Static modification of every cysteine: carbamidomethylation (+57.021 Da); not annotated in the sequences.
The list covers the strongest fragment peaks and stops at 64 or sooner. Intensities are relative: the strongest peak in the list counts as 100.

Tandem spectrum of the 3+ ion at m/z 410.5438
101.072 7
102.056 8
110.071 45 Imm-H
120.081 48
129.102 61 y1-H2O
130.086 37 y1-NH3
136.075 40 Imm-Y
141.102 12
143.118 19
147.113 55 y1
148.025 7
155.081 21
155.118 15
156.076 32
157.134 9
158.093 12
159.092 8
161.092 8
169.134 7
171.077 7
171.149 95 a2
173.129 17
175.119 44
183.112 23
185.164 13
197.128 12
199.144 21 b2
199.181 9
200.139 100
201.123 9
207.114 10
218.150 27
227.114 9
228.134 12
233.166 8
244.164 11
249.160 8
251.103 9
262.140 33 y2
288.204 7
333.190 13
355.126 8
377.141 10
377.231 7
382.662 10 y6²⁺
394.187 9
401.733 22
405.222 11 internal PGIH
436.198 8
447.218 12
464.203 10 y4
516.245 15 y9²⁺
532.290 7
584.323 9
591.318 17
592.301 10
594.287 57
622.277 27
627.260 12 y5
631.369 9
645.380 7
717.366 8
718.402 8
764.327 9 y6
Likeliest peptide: VVPGIHYSDDK [99%]
Modifications: none
Mass error: +0.6 ppm
Cleavages seen: 6 of 10

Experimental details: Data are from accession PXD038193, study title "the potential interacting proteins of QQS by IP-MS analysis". Source species: Arabidopsis thaliana. Experimental condition: material: anthers; time: flower stage 12-15; genotype: wild type; extract: anti-FLAG immunoprecipitation. Protease used: trypsin. The instrument was LTQ, and the fragmentation method was HCD.